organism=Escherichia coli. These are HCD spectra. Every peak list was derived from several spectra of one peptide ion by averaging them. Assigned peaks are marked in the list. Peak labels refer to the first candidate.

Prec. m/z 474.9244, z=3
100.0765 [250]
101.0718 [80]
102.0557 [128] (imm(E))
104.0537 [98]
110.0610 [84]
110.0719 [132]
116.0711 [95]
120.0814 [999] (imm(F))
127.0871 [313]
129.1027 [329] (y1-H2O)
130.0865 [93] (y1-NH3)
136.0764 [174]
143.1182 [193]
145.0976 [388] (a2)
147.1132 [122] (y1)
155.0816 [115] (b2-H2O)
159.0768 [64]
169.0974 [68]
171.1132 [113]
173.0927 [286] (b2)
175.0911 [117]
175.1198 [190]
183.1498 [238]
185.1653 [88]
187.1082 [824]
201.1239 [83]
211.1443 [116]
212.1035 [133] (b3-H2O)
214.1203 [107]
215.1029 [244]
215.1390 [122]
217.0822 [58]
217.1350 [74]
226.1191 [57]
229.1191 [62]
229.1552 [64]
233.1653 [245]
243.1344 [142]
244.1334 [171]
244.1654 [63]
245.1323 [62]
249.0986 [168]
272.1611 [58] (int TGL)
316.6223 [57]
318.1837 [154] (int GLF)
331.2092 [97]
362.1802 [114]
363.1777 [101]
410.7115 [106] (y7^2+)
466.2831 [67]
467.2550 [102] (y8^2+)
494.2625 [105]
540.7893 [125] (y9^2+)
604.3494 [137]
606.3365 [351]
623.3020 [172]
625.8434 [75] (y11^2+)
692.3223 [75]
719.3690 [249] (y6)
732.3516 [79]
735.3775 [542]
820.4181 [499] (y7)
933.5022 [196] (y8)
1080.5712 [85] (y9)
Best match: ATGLFLTDETARK, secure, 99%
Mods: none | Chemical formula: C62H103N17O21 | Share of listed intensity explained: 38% | Species: Escherichia coli | Order not shown by the fragments: A1-T2, G3-L4, D8-R12